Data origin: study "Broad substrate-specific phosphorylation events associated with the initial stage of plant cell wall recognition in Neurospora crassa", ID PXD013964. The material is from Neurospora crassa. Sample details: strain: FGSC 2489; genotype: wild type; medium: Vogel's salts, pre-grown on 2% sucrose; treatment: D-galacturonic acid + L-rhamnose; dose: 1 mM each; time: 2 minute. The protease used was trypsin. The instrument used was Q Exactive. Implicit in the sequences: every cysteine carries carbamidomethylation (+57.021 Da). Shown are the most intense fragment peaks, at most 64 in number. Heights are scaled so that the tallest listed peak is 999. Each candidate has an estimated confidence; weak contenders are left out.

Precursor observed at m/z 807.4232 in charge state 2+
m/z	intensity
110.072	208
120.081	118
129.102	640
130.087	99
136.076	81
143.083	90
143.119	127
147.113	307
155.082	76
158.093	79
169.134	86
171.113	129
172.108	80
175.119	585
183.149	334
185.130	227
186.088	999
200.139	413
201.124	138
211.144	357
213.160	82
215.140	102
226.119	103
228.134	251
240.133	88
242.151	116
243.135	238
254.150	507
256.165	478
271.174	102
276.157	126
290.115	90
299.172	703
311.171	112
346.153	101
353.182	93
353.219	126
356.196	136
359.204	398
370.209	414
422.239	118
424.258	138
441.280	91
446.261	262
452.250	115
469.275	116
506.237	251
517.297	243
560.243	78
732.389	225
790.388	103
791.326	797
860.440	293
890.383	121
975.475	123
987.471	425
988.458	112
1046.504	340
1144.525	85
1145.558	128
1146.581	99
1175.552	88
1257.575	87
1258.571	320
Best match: ANIAVVADGASQAGLEK
Reliability: 90%
Modified residues: none
Chemical formula: C68H116N20O25
Calculated monoisotopic mass: 1612.8420 Da
Error: -6.3 ppm
Share of listed intensity explained: 38%
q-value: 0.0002
Protein match: Cytochrome b-c1 complex subunit 2, mitochondrial (ucr-1, O60044)
Explained peaks:
b2+ 186.088
b3+ 299.172
y1-H2O+ 129.102
b4+ 370.209
y11+ 1046.504
y1+ 147.113
y9+ 860.440
y4+ 446.261
y5+ 517.297
y7+ 732.389
y2+ 276.157
y10+ 975.475
b5+ 469.275
int(AGL) 242.151
b5-NH3+ 452.250
a3+ 271.174
y1-NH3+ 130.087
b4-NH3+ 353.182
a5+ 441.280
a2+ 158.093